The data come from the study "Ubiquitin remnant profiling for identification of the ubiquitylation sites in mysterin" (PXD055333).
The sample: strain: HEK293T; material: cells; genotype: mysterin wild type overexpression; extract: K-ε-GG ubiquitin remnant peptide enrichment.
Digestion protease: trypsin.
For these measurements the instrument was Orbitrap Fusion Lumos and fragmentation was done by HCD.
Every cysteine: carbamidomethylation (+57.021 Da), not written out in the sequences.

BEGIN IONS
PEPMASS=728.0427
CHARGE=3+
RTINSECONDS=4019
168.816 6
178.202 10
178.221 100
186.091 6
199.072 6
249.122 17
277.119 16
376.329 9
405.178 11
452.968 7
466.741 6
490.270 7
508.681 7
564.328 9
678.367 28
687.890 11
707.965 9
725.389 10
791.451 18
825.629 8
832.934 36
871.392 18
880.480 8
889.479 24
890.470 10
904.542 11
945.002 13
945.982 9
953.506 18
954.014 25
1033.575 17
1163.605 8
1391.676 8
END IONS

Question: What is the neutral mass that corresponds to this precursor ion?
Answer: In daltons, 2181.106, from (m/z − 1.00728) × 3.

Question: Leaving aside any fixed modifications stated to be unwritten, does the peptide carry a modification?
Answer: Yes: a diglycine remnant of ubiquitin on K16.

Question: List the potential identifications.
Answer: FEQLSESAKEELINFK[GG]R [almost certain, 99%]

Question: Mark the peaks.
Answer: a2 = 249.122 | b2 = 277.119 | b3 = 405.178 | y3 = 564.328 | y4 = 678.367 | y5 = 791.451 | y13(2+) = 832.934 | y14-18(2+) = 880.480 | y14(2+) = 889.479 | y6 = 904.542 | y15-17(2+) = 945.002 | y15(2+) = 953.506 | y15(2+) M+1 = 954.014 | y7 = 1033.575 | b12 = 1391.676